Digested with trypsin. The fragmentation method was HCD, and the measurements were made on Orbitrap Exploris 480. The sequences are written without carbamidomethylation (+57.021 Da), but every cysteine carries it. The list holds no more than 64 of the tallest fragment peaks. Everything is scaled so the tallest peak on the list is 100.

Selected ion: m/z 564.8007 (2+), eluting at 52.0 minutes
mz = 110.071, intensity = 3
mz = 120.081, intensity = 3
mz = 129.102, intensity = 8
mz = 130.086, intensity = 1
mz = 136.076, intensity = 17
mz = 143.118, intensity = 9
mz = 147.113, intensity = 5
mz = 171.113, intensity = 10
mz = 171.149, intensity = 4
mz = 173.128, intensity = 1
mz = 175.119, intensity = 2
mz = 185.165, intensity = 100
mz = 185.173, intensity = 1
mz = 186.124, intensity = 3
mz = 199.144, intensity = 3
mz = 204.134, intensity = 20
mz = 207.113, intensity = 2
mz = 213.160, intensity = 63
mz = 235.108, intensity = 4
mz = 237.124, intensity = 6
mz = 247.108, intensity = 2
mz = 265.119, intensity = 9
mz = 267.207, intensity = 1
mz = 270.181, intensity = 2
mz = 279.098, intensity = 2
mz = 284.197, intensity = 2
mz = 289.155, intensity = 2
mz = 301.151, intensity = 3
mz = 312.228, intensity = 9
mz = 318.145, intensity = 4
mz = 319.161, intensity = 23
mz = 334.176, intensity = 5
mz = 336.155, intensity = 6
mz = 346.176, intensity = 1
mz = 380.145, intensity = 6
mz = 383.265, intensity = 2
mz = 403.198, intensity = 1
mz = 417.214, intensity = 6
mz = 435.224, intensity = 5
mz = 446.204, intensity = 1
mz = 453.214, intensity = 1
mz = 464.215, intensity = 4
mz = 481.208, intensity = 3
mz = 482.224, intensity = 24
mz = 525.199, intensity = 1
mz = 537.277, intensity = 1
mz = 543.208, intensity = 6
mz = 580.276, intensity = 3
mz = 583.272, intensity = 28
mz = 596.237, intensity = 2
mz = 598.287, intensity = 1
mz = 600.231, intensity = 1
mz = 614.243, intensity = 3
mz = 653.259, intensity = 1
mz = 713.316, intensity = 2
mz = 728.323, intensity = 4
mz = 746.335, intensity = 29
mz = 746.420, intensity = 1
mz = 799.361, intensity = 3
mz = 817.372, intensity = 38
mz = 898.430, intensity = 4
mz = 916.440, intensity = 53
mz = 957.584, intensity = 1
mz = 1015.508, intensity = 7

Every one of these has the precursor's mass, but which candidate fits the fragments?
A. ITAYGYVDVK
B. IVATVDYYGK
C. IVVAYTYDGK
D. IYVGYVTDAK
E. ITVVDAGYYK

C.

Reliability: 99%
Ions assigned: 185.165 is a_2; 213.160 is b_2; 916.440 is y_8; 817.372 is y_7; 746.335 is y_6; 583.272 is y_5; 482.224 is y_4; 319.161 is y_3; 204.134 is y_2; 136.076 is imm(Y); 171.113 is VA internal; 143.118 is VA-28 internal; 312.228 is b_3; 265.119 is YT internal; 129.102 is y_1-18; 1015.508 is y_9; 336.155 is AYT internal; 380.145 is TYD internal; 543.208 is YTYD internal; 237.124 is YT-28 internal; 334.176 is VAY internal; 435.224 is VAYT internal; 147.113 is y_1; 171.149 is VV-28 internal; 898.430 is y_8-18; 318.145 is AYT-18 internal; 728.323 is y_6-18; 464.215 is y_4-18; 235.108 is AY internal; 799.361 is y_7-18; 199.144 is VV internal; 301.151 is y_3-18; 186.124 is y_2-18; 207.113 is AY-28 internal; 270.181 is VVA internal; 247.108 is YT-18 internal; 383.265 is b_4; 279.098 is YD internal; 130.086 is y_1-17